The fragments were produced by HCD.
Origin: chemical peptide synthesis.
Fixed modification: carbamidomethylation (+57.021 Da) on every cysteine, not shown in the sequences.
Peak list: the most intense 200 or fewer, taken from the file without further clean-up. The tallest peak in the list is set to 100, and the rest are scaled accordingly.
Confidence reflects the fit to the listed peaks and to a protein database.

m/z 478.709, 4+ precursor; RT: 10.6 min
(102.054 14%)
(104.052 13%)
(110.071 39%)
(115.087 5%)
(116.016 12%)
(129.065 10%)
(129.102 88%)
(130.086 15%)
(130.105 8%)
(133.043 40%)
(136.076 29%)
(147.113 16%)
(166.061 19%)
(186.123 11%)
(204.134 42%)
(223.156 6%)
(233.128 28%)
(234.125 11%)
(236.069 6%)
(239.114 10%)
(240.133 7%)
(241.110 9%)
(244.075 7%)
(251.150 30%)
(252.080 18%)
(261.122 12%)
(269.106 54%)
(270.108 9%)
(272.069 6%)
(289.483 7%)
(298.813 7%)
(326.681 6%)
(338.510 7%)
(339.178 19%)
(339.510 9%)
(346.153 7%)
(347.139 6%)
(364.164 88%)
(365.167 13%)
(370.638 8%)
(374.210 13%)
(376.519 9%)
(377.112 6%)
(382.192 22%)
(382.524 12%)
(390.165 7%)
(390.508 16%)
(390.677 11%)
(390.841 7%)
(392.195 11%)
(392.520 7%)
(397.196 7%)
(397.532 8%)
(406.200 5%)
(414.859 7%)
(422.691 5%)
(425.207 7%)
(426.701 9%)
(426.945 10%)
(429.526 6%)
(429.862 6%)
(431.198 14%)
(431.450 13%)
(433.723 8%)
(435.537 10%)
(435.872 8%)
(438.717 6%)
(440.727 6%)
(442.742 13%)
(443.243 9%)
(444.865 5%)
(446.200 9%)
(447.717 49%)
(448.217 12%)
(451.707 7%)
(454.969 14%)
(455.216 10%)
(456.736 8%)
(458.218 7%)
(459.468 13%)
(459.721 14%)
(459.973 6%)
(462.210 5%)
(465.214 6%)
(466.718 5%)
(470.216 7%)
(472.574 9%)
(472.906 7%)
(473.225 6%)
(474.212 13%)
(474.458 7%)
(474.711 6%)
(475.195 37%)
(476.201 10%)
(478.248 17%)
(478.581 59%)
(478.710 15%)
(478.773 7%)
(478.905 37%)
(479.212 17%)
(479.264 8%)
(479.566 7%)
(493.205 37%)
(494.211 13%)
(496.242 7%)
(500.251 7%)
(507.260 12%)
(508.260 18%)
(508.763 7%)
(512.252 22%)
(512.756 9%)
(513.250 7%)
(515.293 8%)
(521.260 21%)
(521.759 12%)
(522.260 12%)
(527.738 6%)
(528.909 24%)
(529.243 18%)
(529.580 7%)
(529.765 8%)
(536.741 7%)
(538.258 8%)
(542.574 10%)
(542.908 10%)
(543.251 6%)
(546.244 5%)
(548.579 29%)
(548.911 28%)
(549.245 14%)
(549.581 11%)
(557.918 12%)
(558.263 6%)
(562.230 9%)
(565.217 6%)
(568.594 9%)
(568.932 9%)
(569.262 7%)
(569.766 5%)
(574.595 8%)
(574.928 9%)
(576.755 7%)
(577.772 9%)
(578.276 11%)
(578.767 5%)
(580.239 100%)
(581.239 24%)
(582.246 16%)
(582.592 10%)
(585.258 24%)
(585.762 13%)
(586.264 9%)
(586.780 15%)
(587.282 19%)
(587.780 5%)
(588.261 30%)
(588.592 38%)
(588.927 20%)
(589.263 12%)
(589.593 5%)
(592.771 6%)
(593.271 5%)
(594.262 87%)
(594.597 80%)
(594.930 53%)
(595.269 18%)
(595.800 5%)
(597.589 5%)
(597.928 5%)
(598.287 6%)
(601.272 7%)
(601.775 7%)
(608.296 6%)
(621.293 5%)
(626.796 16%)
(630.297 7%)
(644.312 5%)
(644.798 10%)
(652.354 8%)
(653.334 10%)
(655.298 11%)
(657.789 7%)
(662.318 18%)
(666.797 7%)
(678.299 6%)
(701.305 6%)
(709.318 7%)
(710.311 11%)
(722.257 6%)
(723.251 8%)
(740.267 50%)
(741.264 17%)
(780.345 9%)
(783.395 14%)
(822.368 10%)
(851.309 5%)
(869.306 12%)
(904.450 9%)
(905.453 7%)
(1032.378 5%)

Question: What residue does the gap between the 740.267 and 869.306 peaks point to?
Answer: The gap equals 129.039 and corresponds to glutamate (E), which has a residue mass of 129.043.

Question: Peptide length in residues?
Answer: Residues: 15.

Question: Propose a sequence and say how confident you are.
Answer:
  MHTREKPYECSECGK, 99%

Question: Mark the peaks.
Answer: [(147.113, "y1"), (204.134, "y2"), (364.164, "y3"), (493.205, "y4"), (580.239, "y5"), (740.267, "y6"), (370.638, "y6^2"), (869.306, "y7"), (1032.378, "y8"), (565.217, "y9^2"), (822.368, "y13^2"), (548.579, "y13^3"), (594.262, "y14^3"), (269.106, "b2"), (655.298, "b5"), (783.395, "b6"), (392.195, "b6^2"), (440.727, "b7^2"), (586.780, "b9^2"), (666.797, "b10^2"), (444.865, "b10^3"), (710.311, "b11^2"), (129.102, "y1-H2O"), (130.086, "y1-NH3"), (186.123, "y2-H2O"), (346.153, "y3-H2O"), (347.139, "y3-NH3"), (475.195, "y4-H2O"), (562.230, "y5-H2O"), (722.257, "y6-H2O"), (723.251, "y6-NH3"), (851.309, "y7-H2O"), (577.772, "b9-H2O^2"), (657.789, "b10-H2O^2"), (701.305, "b11-H2O^2"), (241.110, "a2"), (474.212, "precursor-H2O^4"), (474.458, "precursor-NH3^4"), (478.710, "precursor^4"), (233.128, "PY-CO internal"), (239.114, "HT internal"), (261.122, "PY internal"), (377.112, "ECS internal"), (390.165, "PYE internal"), (515.293, "TREK internal"), (102.054, "imm(E)"), (104.052, "imm(M)"), (110.071, "imm(H)"), (133.043, "imm(C(cam))"), (136.076, "imm(Y)"), (130.105, "y1-H2O+i"), (270.108, "b2+i"), (365.167, "y3+i"), (474.711, "precursor-NH3^4+i"), (476.201, "y4-H2O+i"), (494.211, "y4+i"), (548.911, "y13^3+i"), (549.245, "y13^3+2i"), (549.581, "y13^3+3i"), (578.276, "b9-H2O^2+i"), (581.239, "y5+i"), (582.246, "y5+2i"), (587.282, "b9^2+i"), (587.780, "b9^2+2i"), (594.597, "y14^3+i"), (594.930, "y14^3+2i"), (595.269, "y14^3+3i"), (741.264, "y6+i")]

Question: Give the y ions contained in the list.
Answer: y1, y2, y3, y4, y5, y6, y7, y8, y9, y13 and y14.

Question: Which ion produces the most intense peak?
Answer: m/z 580.239 represents y5, namely the last 5 residues (SECGK), charge 1+.

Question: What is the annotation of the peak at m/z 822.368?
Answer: The m/z 822.368 peak is y13^2, meaning the last 13 residues (TREKPYECSECGK), charge 2+.

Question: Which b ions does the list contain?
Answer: b2, b5, b6, b7, b9, b10 and b11.